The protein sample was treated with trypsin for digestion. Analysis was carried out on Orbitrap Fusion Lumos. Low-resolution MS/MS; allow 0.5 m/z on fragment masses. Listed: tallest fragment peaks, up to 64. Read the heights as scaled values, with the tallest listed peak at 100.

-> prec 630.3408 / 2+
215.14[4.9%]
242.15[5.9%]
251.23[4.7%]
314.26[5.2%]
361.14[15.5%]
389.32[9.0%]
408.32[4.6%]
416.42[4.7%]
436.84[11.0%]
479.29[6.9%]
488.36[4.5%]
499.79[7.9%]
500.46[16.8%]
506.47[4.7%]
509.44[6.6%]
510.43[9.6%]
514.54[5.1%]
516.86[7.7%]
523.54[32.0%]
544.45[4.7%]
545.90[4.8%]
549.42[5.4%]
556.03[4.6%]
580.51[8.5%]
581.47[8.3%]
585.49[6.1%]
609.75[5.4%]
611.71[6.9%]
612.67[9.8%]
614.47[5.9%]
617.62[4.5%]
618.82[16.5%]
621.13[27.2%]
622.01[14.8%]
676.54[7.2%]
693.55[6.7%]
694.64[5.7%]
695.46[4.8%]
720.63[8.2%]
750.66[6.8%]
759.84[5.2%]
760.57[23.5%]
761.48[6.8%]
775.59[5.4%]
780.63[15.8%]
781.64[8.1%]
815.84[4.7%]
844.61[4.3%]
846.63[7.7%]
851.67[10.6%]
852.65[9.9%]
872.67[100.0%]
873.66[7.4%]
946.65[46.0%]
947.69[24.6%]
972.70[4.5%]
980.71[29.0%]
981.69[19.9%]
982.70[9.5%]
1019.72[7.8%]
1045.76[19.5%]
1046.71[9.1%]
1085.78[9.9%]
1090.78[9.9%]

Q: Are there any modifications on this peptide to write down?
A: Negative.

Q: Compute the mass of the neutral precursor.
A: 1258.667 Da, found by subtracting 1.00728 from the m/z and multiplying the difference by 2.

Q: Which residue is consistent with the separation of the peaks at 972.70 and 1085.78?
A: The gap amounts to 113.08; the matching residue is leucine or isoleucine (L/I) at residue mass 113.08.

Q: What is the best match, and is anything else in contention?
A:
- TLVWESQQLR (99%)

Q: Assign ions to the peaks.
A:
ion	m/z
b2	215.14
b3	314.26
y3	416.42
b4	500.46
y8²⁺	523.54
y4	544.45
y5-NH3	614.47
y6	760.57
y6 iso1	761.48
b7	844.61
y7	946.65
y7 iso1	947.69
b8	972.70
y8	1045.76
y8 iso1	1046.71
b9	1085.78